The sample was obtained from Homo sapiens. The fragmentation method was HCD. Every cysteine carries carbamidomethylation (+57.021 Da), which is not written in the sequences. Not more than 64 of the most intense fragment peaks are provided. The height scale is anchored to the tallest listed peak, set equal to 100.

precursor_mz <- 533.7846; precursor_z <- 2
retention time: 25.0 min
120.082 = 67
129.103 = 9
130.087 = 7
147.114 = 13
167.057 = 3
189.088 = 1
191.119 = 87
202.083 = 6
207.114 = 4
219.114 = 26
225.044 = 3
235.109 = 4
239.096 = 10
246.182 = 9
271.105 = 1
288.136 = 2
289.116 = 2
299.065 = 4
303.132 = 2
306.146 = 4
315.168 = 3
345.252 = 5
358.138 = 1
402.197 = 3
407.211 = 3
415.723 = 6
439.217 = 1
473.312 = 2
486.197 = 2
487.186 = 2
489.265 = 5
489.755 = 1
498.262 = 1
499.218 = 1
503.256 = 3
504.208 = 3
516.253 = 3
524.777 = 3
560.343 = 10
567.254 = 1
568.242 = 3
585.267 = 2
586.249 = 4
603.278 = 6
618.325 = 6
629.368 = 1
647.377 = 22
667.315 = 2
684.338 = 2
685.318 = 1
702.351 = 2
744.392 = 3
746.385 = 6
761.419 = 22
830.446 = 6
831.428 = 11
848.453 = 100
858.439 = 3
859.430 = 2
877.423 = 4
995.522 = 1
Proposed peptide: AFSNSSQVVK
Estimated confidence: 99%
Could also be: none
Mods: none
Formula: C46H75N13O16
Source protein: Aldehyde dehydrogenase family 3 member B1 (ALDH3B1, P43353)
Residues: 366-375
Organism: Homo sapiens
Neutral mass: 1065.555 Da
Order not shown by the fragments: none
Fragment matches:
m/z 120.082: imm. F
m/z 129.103: y1-H2O
m/z 130.087: y1-NH3
m/z 147.114: y1
m/z 191.119: a2
m/z 202.083: internal-SN
m/z 207.114: internal-FS-CO
m/z 219.114: b2
m/z 235.109: internal-FS
m/z 246.182: y2
m/z 271.105: internal-SNS-H2O
m/z 288.136: b3-H2O
m/z 289.116: internal-SNS
m/z 303.132: internal-SSQ
m/z 306.146: b3
m/z 315.168: internal-SQV
m/z 345.252: y3
m/z 415.723: y8-H2O 2+
m/z 473.312: y4
m/z 489.755: y9-NH3 2+
m/z 498.262: y9 2+
m/z 524.777: parent-H2O 2+
m/z 560.343: y5
m/z 629.368: y6-H2O
m/z 647.377: y6
m/z 744.392: y7-NH3
m/z 761.419: y7
m/z 830.446: y8-H2O
m/z 831.428: y8-NH3
m/z 848.453: y8
m/z 995.522: y9